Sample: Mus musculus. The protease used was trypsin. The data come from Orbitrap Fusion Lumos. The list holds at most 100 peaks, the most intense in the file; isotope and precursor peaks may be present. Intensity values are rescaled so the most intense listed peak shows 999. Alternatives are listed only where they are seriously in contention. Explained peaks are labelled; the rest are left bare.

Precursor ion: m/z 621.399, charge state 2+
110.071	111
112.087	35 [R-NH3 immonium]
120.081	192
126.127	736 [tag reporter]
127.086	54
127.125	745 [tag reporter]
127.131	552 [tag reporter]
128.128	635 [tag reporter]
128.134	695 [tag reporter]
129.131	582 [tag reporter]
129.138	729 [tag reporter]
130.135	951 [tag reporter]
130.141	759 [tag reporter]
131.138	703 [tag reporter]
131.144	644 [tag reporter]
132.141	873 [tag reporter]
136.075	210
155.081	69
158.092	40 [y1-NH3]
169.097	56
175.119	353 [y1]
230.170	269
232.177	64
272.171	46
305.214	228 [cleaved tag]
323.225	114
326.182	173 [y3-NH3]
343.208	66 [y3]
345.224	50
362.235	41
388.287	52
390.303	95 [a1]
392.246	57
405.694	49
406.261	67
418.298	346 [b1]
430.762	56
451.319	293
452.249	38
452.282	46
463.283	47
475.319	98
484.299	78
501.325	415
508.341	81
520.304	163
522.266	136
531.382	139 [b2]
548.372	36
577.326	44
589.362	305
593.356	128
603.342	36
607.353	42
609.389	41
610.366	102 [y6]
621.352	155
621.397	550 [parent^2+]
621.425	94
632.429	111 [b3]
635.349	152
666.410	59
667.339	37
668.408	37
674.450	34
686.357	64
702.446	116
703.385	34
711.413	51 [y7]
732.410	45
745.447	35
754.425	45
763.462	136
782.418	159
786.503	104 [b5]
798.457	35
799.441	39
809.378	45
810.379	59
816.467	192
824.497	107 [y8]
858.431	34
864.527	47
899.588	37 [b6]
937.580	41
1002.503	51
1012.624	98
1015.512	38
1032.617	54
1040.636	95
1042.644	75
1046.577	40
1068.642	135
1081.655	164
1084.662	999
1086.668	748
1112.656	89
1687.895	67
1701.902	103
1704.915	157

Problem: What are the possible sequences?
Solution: (tmtpro)-LLTPGLPAR - 99%